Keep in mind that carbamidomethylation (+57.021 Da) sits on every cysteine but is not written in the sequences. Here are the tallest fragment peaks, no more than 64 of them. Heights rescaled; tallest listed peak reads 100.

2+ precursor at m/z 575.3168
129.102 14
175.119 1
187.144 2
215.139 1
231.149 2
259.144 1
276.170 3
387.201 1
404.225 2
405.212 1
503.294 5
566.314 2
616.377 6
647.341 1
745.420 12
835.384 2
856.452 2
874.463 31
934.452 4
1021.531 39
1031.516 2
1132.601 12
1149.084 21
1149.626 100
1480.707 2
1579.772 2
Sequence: KFEELVQTR
Confidence: near certain, 99%
Chemical formula: C51H84N14O16
Calculated monoisotopic mass: 1148.6190 Da
Intensity explained: 77%
Bonds covered: 8 of 8
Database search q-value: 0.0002
Peak identities:
y1 175.119
b2-17 259.144
b2 276.170
b3-18 387.201
y3 404.225
b3 405.212
y4 503.294
precursor-18^2 566.314
y5 616.377
b5 647.341
y6 745.420
b7-18 856.452
b7 874.463
y8 1021.531
precursor 1149.626

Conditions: The protease used was trypsin. Measurements were performed with Orbitrap Fusion Lumos as the instrument. Note that fragments of known charge are reported as if singly charged.